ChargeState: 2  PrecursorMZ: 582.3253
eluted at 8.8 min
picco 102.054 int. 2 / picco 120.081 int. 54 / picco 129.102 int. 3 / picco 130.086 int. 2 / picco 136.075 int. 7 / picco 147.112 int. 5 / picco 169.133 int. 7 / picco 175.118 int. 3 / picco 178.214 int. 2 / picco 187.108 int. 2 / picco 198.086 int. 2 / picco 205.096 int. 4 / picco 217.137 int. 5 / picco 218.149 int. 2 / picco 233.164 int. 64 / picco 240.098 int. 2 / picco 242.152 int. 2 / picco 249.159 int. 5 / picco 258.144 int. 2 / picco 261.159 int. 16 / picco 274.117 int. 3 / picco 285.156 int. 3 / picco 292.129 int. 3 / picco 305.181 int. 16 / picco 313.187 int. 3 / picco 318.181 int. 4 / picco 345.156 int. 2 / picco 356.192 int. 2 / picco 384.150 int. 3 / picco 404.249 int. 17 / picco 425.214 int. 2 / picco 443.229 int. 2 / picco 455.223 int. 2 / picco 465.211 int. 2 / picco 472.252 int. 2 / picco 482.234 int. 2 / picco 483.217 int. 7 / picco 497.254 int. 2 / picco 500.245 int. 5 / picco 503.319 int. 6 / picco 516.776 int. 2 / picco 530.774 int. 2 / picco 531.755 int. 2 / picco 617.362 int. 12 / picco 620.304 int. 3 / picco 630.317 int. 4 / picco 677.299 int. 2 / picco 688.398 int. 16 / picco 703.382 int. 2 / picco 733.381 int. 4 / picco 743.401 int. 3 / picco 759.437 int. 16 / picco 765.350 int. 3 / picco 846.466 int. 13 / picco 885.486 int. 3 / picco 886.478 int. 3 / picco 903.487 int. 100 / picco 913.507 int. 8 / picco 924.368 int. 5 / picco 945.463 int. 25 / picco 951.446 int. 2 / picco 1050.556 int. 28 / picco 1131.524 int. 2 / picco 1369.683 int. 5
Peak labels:
* 147.11 = y1
* 218.15 = y2
* 305.18 = y3
* 404.25 = y4
* 503.32 = y5
* 617.36 = y6
* 688.40 = y7
* 759.44 = y8
* 846.47 = y9
* 903.49 = y10
* 1050.56 = y11
* 261.16 = b2
* 318.18 = b3
* 129.10 = y1-H2O
* 130.09 = y1-NH3
* 516.78 = y11-H2O 2+
* 233.16 = a2
* 187.11 = internal-VS
* 205.10 = internal-FG
* 258.14 = internal-VSA
* 274.12 = internal-FGS-H2O
* 285.16 = internal-ANV
* 292.13 = internal-FGS
* 313.19 = internal-NVV
* 356.19 = internal-AANV
* 120.08 = immonium F
Leading candidate: LFGSAANVVSAK
Confidence: near certain, 99%
Runners-up: none close
Modifications: none | Monoisotopic mass: 1162.6346 Da | Error: +1.2 ppm | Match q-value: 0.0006 | Precursor neutral mass: 1162.636 Da

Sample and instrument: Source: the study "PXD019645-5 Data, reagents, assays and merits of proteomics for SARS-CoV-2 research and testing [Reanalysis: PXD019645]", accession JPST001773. For digestion, trypsin was used. MS/MS acquired on Orbitrap Fusion Lumos.